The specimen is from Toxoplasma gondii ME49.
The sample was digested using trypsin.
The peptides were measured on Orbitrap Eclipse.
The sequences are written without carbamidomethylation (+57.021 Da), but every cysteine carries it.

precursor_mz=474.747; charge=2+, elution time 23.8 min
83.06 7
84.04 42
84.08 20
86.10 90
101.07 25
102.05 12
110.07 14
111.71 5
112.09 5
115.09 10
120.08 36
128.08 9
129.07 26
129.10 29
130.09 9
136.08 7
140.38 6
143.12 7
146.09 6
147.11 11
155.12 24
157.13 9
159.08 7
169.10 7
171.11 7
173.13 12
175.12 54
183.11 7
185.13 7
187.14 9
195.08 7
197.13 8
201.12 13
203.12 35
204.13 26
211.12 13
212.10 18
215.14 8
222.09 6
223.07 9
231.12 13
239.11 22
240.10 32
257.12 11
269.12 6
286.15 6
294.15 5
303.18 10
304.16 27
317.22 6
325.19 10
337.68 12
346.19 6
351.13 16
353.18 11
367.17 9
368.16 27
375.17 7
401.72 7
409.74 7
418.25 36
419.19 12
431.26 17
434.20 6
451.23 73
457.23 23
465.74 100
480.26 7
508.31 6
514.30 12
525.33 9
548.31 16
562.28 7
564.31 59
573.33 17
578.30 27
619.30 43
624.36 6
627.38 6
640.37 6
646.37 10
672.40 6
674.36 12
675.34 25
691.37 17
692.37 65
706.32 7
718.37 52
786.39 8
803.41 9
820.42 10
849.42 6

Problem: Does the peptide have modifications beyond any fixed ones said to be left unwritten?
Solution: Negative.

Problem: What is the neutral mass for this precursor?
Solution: 947.479 Da, which is the difference m/z − 1.00728 multiplied by 2.

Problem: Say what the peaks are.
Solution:
| m/z | ion |
|---|---|
| 175.12 | y1 +R |
| 304.16 | y2 +E |
| 451.23 | y3 +F |
| 564.31 | y4 +L |
| 692.37 | y5 +Q |
| 820.42 | y6 +Q |
| 257.12 | b2 +QQ |
| 286.15 | y2-H2O |
| 434.20 | y3-NH3 |
| 674.36 | y5-H2O |
| 675.34 | y5-NH3 |
| 337.68 | y5-H2O^2 |
| 401.72 | y6-H2O^2 |
| 239.11 | b2-H2O |
| 240.10 | b2-NH3 |
| 367.17 | b3-H2O |
| 368.16 | b3-NH3 |
| 480.26 | b4-H2O |
| 101.07 | a1 |
| 465.74 | precursor-H2O^2 |
| 84.04 | imm(E-H2O) |
| 86.10 | imm(L/I) |
| 102.05 | imm(E) |
| 112.09 | imm(R-NH3) |
| 120.08 | imm(F) |

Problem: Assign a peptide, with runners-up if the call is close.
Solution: QQQLFER (almost certain, 99%)

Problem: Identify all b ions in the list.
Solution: b2.

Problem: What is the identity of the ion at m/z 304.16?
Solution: m/z 304.16: y2, the last 2 residues (ER), charge 1+.

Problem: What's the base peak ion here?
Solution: You are looking at precursor-H2O^2 at m/z 465.74, which corresponds to the whole peptide after loss of water.

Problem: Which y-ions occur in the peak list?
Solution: y1, y2, y3, y4, y5 and y6.